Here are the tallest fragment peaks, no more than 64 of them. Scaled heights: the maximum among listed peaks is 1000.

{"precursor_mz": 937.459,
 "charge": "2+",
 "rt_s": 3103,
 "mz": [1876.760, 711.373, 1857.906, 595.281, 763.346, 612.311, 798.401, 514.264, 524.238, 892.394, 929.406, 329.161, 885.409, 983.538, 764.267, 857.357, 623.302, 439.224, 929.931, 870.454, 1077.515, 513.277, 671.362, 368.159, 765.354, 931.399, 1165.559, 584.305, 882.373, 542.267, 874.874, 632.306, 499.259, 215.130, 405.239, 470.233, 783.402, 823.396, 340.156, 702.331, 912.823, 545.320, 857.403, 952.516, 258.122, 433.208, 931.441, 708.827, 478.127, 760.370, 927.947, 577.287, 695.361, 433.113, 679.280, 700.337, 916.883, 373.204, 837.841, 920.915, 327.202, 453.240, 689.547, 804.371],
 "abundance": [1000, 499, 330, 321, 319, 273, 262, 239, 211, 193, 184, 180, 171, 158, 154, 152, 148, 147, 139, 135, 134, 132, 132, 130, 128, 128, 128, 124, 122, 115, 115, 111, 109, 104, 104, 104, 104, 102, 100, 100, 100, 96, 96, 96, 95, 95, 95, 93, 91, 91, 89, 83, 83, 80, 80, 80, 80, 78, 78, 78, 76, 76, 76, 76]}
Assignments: {"y4": 433.208, "y6": 632.306, "y7": 763.346, "y8": 892.394, "b8": 612.311, "b9": 711.373, "b10": 798.401, "y12-NH3^2+": 623.302, "y16-NH3^2+": 765.354, "y18-H2O^2+": 857.403, "b5-NH3": 368.159, "b7-NH3": 524.238, "b8-NH3": 595.281, "internal GVAV": 327.202}
Ranked matches:
1. AANAGGVAVSALEMAQNSGR - 0.90
Chemical formula: C75H128N26O28S
Theoretical neutral mass: 1872.9112 Da
Share of listed intensity explained: 30%
Cleavages seen: 7 of 19
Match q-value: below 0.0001
Precursor neutral mass: 1872.903 Da

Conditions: The digesting enzyme was trypsin.